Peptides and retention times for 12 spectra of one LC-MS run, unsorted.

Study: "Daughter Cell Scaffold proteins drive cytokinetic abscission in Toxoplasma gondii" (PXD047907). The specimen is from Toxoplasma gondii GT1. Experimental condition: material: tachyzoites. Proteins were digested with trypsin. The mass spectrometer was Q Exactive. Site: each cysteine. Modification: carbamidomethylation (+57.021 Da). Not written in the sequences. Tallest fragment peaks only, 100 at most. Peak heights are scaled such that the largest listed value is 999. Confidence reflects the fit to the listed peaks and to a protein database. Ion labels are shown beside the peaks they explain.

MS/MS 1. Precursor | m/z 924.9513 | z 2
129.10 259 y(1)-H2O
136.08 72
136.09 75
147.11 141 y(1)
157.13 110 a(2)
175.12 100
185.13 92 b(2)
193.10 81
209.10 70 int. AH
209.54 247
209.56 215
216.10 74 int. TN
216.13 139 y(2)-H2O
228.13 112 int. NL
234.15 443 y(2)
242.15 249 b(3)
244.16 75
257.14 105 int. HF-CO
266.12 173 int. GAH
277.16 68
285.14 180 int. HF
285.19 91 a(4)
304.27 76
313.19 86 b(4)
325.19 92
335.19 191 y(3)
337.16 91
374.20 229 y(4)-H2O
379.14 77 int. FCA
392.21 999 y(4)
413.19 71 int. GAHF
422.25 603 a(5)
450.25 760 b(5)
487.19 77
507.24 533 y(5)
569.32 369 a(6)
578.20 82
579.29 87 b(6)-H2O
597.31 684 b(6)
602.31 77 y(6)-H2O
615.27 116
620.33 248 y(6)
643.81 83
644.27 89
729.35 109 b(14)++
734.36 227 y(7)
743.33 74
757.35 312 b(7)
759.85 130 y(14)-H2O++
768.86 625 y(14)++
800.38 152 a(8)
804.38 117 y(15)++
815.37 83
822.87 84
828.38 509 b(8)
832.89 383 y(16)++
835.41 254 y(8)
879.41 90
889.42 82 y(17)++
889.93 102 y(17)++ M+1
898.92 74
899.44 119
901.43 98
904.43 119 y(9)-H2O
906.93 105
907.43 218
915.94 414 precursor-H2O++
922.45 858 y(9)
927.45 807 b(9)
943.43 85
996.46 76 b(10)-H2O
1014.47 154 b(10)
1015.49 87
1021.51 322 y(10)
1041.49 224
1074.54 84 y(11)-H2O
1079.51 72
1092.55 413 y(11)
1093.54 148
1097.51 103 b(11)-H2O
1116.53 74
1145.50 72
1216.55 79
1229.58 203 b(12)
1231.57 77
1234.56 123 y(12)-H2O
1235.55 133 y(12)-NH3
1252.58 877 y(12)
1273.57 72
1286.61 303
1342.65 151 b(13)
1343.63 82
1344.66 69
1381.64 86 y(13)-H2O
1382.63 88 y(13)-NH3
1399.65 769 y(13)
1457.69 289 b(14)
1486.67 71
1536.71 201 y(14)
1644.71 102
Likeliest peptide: ALGAHFCAVSTNLDGTSK [very high]
tR = 30.5 min

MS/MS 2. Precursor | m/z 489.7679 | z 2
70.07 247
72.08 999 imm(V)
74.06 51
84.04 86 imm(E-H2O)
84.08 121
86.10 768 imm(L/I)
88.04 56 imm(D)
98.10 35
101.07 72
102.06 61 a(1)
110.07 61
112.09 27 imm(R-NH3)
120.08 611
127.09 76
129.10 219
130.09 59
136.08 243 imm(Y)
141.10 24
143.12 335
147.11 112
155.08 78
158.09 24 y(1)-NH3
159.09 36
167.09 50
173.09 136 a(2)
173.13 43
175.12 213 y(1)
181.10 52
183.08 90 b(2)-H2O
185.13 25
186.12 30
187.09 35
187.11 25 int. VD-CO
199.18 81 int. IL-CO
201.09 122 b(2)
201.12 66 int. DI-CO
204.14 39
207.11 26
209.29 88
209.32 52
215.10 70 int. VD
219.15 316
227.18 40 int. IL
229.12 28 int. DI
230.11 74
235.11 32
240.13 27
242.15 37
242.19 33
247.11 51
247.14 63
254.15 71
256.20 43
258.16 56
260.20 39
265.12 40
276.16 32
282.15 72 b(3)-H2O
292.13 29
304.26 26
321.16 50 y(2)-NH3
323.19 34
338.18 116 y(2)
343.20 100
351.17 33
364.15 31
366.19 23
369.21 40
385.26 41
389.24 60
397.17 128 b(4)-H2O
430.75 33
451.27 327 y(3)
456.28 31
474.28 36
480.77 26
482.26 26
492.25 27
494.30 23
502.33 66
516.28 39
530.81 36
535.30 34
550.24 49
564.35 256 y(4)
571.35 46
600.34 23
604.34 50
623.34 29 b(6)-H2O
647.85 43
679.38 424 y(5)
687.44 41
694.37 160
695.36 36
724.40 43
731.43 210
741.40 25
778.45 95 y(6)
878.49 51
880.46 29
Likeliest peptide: EAVDILYR [very high]
tR = 33.6 min

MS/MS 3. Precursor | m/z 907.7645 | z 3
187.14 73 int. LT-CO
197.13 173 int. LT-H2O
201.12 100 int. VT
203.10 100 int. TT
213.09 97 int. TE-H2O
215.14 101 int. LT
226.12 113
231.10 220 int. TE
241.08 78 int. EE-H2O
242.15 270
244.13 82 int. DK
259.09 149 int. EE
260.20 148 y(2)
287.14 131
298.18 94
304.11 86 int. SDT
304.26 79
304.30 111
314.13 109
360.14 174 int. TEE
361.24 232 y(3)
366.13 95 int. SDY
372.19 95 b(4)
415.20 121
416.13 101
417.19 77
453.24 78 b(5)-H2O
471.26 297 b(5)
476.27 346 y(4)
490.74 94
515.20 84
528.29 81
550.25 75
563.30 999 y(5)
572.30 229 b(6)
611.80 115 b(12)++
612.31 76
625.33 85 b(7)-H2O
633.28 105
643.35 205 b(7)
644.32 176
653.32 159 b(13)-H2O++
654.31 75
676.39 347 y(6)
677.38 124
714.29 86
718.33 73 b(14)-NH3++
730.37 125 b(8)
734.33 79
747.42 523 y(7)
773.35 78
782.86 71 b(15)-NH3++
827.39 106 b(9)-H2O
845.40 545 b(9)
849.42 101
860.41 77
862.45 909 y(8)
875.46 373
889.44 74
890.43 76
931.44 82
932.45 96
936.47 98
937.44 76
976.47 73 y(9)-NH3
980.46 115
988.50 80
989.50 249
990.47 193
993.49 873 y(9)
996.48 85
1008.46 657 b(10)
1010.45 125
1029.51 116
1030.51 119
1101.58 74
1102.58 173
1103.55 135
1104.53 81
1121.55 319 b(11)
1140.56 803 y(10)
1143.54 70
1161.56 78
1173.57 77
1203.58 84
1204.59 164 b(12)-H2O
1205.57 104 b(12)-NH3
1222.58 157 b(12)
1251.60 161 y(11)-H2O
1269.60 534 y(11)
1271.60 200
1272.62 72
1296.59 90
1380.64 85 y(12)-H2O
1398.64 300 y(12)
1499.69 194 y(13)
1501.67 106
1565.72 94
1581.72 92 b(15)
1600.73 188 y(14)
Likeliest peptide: GADKVTASDYLTTEEFMDAISDTLK [very high]
tR = 55.2 min

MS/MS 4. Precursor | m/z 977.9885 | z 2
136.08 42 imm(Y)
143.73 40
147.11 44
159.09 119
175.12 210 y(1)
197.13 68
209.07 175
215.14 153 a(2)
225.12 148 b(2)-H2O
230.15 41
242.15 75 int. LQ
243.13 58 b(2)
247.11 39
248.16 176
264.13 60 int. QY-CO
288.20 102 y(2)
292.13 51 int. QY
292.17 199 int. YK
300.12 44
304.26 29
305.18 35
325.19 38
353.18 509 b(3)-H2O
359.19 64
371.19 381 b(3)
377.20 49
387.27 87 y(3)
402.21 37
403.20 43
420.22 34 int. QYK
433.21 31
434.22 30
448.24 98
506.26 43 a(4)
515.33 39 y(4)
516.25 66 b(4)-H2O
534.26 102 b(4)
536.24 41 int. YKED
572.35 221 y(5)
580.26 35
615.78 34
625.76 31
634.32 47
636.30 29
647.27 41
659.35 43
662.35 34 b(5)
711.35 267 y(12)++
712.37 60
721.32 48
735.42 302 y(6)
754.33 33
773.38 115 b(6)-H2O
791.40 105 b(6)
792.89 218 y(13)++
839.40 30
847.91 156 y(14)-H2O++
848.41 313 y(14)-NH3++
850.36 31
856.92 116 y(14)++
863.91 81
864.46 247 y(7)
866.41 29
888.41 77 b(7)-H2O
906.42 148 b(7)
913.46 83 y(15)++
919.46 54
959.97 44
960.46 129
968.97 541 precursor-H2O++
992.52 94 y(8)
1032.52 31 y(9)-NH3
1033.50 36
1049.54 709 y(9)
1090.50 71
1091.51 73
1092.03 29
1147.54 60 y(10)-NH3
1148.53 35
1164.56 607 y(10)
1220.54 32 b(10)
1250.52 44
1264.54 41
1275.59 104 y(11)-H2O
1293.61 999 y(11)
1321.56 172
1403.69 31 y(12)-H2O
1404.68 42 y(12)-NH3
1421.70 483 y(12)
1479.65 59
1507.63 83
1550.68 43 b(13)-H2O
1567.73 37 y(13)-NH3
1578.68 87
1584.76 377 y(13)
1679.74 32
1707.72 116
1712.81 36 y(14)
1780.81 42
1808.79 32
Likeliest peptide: ELQYKEDGQEYGQVLR [high]
tR = 30.6 min

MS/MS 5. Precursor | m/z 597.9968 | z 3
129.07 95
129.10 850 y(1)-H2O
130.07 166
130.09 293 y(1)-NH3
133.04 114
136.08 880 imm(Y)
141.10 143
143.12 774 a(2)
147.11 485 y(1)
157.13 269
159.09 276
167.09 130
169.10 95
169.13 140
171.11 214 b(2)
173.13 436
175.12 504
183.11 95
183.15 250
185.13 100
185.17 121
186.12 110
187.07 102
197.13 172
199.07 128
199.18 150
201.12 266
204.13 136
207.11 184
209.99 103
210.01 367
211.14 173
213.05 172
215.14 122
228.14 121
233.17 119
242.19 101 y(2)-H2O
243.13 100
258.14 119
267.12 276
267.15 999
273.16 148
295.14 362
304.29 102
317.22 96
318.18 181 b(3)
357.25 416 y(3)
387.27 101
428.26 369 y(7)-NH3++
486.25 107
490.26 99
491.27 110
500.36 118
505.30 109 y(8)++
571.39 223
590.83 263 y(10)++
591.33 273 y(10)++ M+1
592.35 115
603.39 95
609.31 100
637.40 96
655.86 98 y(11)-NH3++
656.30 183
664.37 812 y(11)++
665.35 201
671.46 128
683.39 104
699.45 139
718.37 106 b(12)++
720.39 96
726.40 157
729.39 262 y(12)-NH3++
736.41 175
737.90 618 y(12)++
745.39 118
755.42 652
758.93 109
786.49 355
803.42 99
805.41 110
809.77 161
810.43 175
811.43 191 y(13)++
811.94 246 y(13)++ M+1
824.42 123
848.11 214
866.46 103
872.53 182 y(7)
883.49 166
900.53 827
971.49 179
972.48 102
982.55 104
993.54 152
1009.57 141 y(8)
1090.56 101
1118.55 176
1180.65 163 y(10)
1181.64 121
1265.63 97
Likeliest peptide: GLFFFGNHYRPVPLK [very high]
Apparently also in the isolation window: FFNSQALIVR [z=2] - y(1) 175.12, b(2) 295.14, y(3) 387.27, y(4) 500.36, y(5) 571.39, y(6) 699.45, y(8) 900.53
tR = 38.0 min

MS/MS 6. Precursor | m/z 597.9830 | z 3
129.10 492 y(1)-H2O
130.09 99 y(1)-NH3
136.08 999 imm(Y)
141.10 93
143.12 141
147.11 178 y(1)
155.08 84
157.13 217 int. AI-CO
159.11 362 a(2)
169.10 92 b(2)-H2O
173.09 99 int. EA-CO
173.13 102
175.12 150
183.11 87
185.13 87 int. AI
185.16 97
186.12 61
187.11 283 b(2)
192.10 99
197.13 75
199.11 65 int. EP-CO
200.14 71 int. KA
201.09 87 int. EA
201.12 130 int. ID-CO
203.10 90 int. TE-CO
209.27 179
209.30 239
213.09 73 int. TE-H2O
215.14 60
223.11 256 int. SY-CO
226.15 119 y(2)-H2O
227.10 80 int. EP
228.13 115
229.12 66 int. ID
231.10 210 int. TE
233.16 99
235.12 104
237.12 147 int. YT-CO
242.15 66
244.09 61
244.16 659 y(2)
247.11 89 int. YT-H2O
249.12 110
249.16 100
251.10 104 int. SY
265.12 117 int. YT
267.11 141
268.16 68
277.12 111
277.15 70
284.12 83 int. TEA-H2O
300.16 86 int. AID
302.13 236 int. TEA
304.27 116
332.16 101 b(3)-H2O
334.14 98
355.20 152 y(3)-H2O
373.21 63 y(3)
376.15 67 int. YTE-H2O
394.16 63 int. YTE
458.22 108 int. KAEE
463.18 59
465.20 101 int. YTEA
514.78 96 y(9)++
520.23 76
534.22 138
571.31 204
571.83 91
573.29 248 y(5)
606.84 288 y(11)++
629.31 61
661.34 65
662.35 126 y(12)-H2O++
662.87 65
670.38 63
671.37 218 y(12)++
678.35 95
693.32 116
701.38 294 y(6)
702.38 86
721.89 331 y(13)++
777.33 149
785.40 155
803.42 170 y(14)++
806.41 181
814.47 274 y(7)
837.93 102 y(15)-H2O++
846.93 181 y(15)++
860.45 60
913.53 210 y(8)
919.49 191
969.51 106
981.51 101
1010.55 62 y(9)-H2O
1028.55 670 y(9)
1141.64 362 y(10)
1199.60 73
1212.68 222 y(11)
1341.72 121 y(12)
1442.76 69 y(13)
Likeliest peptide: VSYTEAIDVLKAEEPK [very high]
tR = 42.0 min

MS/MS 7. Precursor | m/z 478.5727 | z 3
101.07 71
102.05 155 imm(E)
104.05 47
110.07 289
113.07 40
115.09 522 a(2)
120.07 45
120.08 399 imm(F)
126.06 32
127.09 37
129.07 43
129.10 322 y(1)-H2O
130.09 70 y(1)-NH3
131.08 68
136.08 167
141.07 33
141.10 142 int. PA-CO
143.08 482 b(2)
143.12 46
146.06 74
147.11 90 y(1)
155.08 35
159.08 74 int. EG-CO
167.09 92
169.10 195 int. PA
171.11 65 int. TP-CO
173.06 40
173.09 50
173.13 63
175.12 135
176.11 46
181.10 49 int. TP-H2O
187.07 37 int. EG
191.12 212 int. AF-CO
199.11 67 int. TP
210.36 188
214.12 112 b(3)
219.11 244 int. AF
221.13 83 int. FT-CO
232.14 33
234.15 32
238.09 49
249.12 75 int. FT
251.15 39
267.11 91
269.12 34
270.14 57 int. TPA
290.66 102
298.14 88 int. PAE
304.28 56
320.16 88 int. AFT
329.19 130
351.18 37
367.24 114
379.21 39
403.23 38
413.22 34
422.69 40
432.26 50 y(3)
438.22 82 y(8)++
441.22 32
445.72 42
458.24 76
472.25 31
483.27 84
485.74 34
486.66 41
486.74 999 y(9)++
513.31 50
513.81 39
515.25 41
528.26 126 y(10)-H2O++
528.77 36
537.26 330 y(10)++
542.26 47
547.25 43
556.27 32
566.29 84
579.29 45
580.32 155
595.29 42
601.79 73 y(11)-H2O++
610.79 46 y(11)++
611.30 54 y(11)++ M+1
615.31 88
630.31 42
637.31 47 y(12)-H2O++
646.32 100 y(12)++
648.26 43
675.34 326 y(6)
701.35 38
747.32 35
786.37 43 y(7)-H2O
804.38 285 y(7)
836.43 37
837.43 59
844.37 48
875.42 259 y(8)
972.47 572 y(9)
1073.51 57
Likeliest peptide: AAAFTPAEGGEREK [very high]
tR = 17.3 min

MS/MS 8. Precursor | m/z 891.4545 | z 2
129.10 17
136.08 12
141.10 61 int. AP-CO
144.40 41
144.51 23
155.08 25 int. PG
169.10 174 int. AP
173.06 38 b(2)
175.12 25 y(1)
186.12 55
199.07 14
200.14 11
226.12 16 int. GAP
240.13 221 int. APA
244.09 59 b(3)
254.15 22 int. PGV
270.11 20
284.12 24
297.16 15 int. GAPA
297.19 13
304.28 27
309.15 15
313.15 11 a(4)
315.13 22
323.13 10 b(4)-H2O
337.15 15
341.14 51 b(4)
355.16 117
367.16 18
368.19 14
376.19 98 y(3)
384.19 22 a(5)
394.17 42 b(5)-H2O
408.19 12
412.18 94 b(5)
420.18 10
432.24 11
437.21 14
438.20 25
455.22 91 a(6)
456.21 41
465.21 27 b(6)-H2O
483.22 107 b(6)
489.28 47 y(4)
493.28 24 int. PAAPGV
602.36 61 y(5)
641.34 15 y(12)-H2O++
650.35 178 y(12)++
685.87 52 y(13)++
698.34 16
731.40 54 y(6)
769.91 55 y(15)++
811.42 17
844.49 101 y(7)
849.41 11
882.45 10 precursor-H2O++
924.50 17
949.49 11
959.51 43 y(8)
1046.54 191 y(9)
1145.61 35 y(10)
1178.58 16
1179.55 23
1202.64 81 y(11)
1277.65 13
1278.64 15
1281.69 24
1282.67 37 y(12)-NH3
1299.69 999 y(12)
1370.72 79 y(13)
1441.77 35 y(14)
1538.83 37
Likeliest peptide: DGAPAAPGVSDIELISNR [very high]
tR = 42.6 min

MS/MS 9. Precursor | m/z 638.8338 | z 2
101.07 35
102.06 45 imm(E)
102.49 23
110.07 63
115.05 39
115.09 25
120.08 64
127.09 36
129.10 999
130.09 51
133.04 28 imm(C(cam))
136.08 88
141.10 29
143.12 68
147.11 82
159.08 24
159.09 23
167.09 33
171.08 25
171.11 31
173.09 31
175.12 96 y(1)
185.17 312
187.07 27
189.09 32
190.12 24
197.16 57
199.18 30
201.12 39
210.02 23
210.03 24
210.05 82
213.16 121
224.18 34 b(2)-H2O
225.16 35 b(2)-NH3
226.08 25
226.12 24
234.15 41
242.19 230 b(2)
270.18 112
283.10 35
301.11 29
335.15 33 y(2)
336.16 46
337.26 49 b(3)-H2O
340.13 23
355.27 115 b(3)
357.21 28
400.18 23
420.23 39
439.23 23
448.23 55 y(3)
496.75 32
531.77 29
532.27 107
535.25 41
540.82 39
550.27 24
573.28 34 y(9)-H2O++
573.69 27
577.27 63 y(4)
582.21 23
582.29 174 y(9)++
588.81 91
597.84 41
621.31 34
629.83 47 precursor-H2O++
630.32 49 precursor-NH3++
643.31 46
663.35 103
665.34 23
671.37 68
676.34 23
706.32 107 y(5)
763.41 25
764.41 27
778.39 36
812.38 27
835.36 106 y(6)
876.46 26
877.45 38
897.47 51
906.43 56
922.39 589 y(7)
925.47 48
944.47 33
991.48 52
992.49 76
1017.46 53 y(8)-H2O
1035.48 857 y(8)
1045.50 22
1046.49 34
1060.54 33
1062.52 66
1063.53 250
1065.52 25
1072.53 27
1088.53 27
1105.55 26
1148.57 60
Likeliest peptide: LKLSEEELCR [very high]
tR = 25.9 min

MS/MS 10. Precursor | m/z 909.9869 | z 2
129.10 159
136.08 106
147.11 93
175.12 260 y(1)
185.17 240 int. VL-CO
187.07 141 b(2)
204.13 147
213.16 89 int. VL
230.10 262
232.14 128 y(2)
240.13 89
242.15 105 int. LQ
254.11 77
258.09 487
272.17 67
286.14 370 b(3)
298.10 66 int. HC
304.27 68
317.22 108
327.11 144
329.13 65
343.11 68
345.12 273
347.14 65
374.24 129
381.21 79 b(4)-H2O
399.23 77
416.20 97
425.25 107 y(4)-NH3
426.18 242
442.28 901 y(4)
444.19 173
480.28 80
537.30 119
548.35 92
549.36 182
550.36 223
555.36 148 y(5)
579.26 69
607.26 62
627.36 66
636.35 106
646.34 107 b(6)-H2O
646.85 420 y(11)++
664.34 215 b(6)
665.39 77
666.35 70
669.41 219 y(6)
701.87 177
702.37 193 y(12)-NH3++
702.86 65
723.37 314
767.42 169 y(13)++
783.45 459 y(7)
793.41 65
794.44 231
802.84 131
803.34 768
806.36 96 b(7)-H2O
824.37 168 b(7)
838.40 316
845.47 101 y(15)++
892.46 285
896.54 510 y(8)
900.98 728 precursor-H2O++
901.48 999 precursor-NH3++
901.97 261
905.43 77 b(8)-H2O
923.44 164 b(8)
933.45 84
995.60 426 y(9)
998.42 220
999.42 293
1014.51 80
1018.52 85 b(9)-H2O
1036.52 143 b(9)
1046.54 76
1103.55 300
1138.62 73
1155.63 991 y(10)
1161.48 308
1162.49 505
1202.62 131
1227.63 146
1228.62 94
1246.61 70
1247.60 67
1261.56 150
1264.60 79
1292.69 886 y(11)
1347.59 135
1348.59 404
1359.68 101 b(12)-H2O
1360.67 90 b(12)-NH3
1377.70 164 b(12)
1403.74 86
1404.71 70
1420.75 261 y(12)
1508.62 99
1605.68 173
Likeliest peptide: EGVLQHCVINNLPLGR [very high]
tR = 37.4 min

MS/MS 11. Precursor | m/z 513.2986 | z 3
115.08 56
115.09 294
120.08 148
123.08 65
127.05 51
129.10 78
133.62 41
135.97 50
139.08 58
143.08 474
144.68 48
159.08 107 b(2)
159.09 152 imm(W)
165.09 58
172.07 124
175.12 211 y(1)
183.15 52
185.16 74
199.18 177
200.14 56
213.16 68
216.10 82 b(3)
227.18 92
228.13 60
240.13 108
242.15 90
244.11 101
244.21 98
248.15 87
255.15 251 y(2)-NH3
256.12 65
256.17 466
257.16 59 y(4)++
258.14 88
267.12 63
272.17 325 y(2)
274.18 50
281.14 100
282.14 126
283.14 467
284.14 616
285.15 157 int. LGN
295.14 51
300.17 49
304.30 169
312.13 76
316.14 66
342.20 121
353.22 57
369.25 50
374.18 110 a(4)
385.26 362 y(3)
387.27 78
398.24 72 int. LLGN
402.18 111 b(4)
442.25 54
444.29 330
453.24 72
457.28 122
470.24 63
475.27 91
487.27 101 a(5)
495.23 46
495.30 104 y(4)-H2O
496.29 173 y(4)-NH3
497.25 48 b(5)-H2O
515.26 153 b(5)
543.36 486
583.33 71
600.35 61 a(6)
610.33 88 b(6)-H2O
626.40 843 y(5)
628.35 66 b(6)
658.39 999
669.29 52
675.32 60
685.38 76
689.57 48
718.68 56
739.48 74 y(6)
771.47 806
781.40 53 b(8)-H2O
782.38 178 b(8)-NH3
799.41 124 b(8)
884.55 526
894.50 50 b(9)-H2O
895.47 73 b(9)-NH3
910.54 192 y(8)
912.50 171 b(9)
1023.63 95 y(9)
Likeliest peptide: TGGWLLGNLLQLPR [very high]
tR = 56.7 min

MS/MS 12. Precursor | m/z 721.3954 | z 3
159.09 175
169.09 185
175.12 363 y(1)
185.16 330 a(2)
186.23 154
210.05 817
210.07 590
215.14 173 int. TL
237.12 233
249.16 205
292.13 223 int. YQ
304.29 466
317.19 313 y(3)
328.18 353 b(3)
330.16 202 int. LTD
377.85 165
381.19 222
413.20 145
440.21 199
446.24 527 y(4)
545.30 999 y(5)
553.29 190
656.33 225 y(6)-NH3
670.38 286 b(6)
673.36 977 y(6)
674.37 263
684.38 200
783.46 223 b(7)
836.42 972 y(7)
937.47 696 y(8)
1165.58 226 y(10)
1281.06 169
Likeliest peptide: VLDLQTLLTDLTYQVEAAR [very high]
tR = 69.6 min